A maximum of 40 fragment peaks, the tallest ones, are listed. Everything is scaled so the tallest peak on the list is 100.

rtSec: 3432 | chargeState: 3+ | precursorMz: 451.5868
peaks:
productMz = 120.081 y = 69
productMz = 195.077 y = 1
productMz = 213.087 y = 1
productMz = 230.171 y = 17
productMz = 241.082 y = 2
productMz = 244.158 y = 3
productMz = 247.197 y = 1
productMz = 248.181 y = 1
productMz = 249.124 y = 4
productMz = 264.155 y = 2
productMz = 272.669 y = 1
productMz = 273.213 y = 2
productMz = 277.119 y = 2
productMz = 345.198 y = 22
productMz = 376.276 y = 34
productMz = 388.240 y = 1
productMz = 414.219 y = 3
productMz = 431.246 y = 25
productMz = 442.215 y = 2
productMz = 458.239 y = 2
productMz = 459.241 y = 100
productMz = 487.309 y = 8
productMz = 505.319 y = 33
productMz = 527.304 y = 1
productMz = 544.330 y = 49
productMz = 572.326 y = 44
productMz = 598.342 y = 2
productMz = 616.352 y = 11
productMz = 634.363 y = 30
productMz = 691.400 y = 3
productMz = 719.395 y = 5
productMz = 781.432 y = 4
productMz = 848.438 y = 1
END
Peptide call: (+229.16)-DNIFEEK(+229.16), high
Mods: a TMT 6/10/11-plex tag on the N-terminus and a TMT 6/10/11-plex tag on K7; Chemical formula: C55[13C]8H99N11[15N]2O19; Protein match: MICOS complex subunit MIC10 (Mic10b, Q8SY69); Protein positions: 5-11; Protein's organism: Drosophila melanogaster; Order taken from the database: none
What each peak is: 376.276 -> y1+, 505.319 -> y2+, 634.363 -> y3+, 781.432 -> y4+, 345.198 -> b1+, 459.241 -> b2+, 572.326 -> b3+, 719.395 -> b4+, 848.438 -> b5+, 487.309 -> y2-H2O+, 244.158 -> y2-H2O++, 616.352 -> y3-H2O+, 442.215 -> b2-NH3+, 431.246 -> a2+, 544.330 -> a3+, 691.400 -> a4+, 249.124 -> int(FE-CO), 277.119 -> int(FE), 120.081 -> imm F, 230.171 -> intact tag

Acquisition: The sample was taken from Drosophila melanogaster. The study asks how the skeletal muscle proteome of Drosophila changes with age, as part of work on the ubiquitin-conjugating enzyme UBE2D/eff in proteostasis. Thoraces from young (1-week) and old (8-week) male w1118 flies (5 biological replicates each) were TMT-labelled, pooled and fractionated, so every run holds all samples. The sample: run type: fraction series; strain: w1118; material: thorax (skeletal muscle), male; mixed conditions: age 1 week and 8 weeks; fraction: 8. Proteolysis was carried out with trypsin. Instrument: Orbitrap Fusion; fragmentation: HCD.